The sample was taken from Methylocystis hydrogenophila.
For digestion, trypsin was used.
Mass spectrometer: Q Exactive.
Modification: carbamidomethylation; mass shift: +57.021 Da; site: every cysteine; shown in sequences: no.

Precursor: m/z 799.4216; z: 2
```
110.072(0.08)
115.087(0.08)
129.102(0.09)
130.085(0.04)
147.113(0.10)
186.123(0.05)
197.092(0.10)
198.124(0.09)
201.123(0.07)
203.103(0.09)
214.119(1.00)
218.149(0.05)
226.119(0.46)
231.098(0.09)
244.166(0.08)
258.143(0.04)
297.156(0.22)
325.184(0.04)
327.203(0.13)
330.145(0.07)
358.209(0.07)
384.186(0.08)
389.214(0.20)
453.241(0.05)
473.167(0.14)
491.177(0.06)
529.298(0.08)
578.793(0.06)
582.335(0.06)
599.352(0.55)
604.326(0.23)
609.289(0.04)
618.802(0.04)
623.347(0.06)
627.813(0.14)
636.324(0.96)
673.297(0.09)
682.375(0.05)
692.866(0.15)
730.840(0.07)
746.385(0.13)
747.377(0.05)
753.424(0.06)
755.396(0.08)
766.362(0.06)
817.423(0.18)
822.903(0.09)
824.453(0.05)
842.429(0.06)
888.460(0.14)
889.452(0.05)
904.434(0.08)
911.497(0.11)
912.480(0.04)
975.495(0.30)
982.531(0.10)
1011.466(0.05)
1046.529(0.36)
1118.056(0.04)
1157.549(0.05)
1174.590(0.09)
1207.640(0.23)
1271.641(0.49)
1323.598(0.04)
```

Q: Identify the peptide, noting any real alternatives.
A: VNLPQASAAM[+15.9949]PINQK (0.99)

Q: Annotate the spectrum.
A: 147.113 is y1, 389.214 is y3, 599.352 is y5, 746.385 is y6, 817.423 is y7, 888.460 is y8, 975.495 is y9, 1046.529 is y10, 1174.590 is y11, 1271.641 is y12, 636.324 is y12^2, 692.866 is y13^2, 214.119 is b2, 327.203 is b3, 623.347 is b6, 129.102 is y1-18, 130.085 is y1-17, 258.143 is y2-17, 753.424 is y7-64, 911.497 is y9-64, 982.531 is y10-64, 578.793 is y11-18^2, 1207.640 is y12-64, 604.326 is y12-64^2, 627.813 is y12-17^2, 197.092 is b2-17, 186.123 is a2, 198.124 is PQ-28 internal, 226.119 is PQ internal, 297.156 is PQA internal, 384.186 is PQAS internal

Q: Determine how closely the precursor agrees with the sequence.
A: Since the calculated m/z is 799.4220, the error works out to -0.5 ppm.

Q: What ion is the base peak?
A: The ion b2 accounts for m/z 214.119: the first 2 residues (VN), charge 1+.

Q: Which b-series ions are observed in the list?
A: b2, b3 and b6.

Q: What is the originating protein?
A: Biopolymer transporter ExbD (EHO51_12980, A0A3G8M901, Methylocystis rosea), residues 51 to 65; number of other genes with the same peptide: 1.